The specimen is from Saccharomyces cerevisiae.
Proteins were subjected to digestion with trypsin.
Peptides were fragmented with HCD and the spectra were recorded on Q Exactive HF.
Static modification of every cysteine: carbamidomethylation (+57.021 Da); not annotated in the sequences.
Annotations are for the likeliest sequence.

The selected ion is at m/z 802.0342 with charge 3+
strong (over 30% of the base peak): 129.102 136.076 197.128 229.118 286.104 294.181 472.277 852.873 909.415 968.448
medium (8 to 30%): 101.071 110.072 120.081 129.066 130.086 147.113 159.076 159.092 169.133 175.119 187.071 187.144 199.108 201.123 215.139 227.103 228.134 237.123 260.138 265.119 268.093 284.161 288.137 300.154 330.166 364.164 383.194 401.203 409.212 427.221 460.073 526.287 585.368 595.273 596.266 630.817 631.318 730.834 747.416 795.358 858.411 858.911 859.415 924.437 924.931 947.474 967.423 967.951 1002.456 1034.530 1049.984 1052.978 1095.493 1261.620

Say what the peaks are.
110.072 H immonium; 120.081 F immonium; 129.102 y1-18; 130.086 y1-17; 147.113 y1; 159.076 a2; 159.092 W immonium; 187.071 b2; 294.181 y2; 300.154 b3; 383.194 b4-18; 401.203 b4; 409.212 y3; 595.273 y5; 730.834 y12^2+; 795.358 y13^2+; 852.873 y14^2+; 909.415 y15^2+; 924.931 b16-18^2+; 1002.456 y16^2+; 1052.978 y17^2+; 1095.493 y9

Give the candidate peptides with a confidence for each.
DAITWLN(deam)EHDIKNEEGEDFK (prob. 98%)

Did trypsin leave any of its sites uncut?
No cut occurred after K12, so the count is 1.

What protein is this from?
Asparagine--tRNA ligase, cytoplasmic (DED81, P38707), residues 401 to 420.